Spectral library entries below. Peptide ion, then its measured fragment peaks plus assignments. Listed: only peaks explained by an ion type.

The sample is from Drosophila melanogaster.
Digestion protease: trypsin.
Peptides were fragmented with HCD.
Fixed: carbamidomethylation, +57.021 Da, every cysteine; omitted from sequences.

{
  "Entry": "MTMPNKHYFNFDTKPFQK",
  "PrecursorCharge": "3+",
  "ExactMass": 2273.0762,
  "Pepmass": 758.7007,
  "ms2": {"101.072": [0.050, "imm(Q)"],"104.054": [0.302, "imm(M)"],"110.072": [0.115, "imm(H)"],"120.082": [0.148, "imm(F)"],"129.103": [0.254, "y_1-H2O"],"130.087": [0.071, "y_1-NH3"],"136.076": [1.000, "imm(Y)"],"147.113": [0.115, "y_1"],"205.101": [0.241, "a_2"],"212.103": [0.071, "internal-PN"],"215.086": [0.296, "b_2-H2O"],"226.156": [0.059, "internal-KP"],"233.097": [0.280, "b_2"],"245.129": [0.055, "internal-PF"],"258.146": [0.065, "y_2-NH3"],"275.172": [0.058, "y_2"],"340.199": [0.134, "internal-PNK"],"346.123": [0.085, "b_3-H2O"],"364.152": [0.092, "internal-FDT"],"373.188": [0.056, "internal-PFQ"],"422.242": [0.053, "y_3"],"519.294": [0.356, "y_4"],"748.438": [0.122, "y_6"],"822.379": [0.062, "b_7-H2O"],"863.464": [0.089, "y_7"],"955.984": [0.148, "y_15²⁺"],"1010.534": [0.052, "y_8"],"1021.501": [0.054, "y_16²⁺"],"1124.572": [0.058, "y_9"],"1271.638": [0.054, "y_10"],"1272.646": [0.058, "y_10 13C"]}
}
Assignment confidence: 99%

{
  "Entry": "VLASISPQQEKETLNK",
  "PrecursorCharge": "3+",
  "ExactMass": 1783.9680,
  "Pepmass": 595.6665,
  "ms2": {"101.072": [0.057, "imm(Q)"],"129.103": [0.511, "y_1-H2O"],"147.114": [0.115, "y_1"],"185.166": [1.000, "a_2"],"213.161": [0.505, "b_2"],"244.130": [0.072, "y_2-NH3"],"254.151": [0.168, "internal-LAS-H2O"],"261.157": [0.155, "y_2"],"272.162": [0.072, "internal-LAS"],"284.198": [0.080, "b_3"],"288.156": [0.054, "internal-SIS"],"359.194": [0.088, "internal-KET"],"475.291": [0.061, "y_4"],"607.825": [0.390, "y_10²⁺"],"651.342": [0.348, "y_11²⁺"],"707.883": [0.051, "y_12²⁺"],"751.400": [0.120, "y_13²⁺"],"777.915": [0.055, "y_14-H2O²⁺"],"786.919": [0.331, "y_14²⁺"],"861.473": [0.071, "y_7"],"989.532": [0.104, "y_8"],"1214.644": [0.296, "y_10"],"1301.676": [0.102, "y_11"]}
}
Assignment confidence: 99%